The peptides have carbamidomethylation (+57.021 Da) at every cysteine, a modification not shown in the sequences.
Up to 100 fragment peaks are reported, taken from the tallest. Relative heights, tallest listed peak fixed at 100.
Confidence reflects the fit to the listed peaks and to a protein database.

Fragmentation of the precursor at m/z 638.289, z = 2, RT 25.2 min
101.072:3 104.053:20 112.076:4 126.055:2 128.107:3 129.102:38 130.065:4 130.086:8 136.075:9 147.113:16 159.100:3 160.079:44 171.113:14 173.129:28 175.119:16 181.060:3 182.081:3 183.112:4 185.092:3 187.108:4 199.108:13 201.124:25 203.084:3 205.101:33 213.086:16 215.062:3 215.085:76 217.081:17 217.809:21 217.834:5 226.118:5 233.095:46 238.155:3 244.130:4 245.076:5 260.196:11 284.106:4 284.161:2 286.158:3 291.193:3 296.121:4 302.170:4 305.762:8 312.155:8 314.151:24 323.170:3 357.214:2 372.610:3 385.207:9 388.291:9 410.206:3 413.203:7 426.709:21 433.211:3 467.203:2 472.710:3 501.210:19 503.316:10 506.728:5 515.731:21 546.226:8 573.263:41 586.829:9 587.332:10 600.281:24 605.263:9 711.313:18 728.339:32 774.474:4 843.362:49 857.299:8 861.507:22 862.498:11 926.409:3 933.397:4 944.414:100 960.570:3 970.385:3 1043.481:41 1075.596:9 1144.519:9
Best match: MTVTDQVN[Ammonia-loss]CPK
P(correct): 75%
Observed mass: 1274.563 Da
Matched peaks:
- y1, 147.11
- y4, 501.21
- y5, 600.28
- y6, 728.34
- y7, 843.36
- y8, 944.41
- y8^2+, 472.71
- y9, 1043.48
- y10, 1144.52
- b2, 233.10
- b4, 433.21
- y1-H2O, 129.10
- y1-NH3, 130.09
- y6-NH3, 711.31
- y8-H2O, 926.41
- b2-H2O, 215.09
- b3-H2O, 314.15
- a2, 205.10
- TV-CO internal, 173.13
- TV-H2O internal, 183.11
- TV internal, 201.12
- TD internal, 217.08
- TVT-H2O internal, 284.16
- TVT internal, 302.17
- immonium Q, 101.07
- immonium M, 104.05

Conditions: In terms of species, the sample is from Homo sapiens. The study characterises the protein composition of HDL particles isolated from plasma of non-diabetic hemodialysis patients and compares it with HDL from healthy potential kidney donors. Label-free quantification identifies HDL proteins that are more or less abundant in hemodialysis patients. Digestion: trypsin. Instrument: Q Exactive.